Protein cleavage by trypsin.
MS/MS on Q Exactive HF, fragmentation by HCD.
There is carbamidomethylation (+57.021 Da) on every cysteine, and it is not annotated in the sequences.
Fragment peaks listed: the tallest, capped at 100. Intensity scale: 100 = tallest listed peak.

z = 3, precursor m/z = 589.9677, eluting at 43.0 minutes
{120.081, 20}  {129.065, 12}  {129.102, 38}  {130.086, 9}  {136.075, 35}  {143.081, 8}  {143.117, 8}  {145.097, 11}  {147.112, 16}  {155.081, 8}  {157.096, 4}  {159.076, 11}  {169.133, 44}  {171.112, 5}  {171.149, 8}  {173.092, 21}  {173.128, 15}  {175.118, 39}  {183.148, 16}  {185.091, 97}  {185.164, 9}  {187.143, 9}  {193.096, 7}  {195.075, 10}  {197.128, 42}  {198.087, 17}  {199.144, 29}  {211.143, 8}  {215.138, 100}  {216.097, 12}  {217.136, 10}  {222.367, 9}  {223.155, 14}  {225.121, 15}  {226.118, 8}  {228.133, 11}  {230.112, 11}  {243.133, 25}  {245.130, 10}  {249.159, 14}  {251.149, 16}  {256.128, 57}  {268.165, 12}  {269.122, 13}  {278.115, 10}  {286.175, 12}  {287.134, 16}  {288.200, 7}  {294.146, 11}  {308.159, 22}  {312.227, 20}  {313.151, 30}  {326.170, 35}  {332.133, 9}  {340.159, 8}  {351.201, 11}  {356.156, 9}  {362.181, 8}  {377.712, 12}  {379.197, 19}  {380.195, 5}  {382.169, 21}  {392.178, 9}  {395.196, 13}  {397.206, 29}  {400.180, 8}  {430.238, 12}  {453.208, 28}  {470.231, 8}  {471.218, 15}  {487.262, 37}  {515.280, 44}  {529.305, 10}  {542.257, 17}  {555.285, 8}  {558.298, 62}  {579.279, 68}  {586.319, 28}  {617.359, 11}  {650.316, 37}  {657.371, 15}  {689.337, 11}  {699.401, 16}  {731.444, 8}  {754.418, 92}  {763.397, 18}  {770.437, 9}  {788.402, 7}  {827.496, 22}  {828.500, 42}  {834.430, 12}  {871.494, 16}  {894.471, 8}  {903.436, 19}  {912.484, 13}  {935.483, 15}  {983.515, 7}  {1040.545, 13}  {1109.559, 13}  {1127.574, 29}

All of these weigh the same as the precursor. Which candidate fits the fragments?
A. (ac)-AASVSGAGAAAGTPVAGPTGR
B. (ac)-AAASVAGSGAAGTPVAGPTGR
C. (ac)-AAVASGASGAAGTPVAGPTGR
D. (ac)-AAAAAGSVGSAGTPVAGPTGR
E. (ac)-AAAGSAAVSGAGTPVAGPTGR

E

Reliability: 99%
Interpreted peaks: 157.096 a_2, 175.118 y_1, 185.091 b_2, 198.087 internal AGS-H2O, 216.097 internal AGS, 226.118 internal AGP, 228.133 a_3, 230.112 internal SAA, 256.128 b_3, 268.165 internal PVA, 287.134 internal AAGS, 313.151 b_4, 377.712 y_8^2+, 382.169 b_5-H2O, 400.180 b_5, 430.238 y_4, 453.208 b_6-H2O, 470.231 y_5-NH3, 471.218 b_6, 487.262 y_5, 542.257 b_7, 555.285 y_13-H2O^2+, 558.298 y_6, 657.371 y_7, 754.418 y_8, 894.471 y_10-H2O, 912.484 y_10, 983.515 y_11, 1040.545 y_12, 1109.559 y_13-H2O, 1127.574 y_13
Further peaks fit a co-eluting peptide: YLDVCPVSAR [z=2] - 392.178 b_3, 529.305 y_5, 689.337 y_6, 788.402 y_7, 903.436 y_8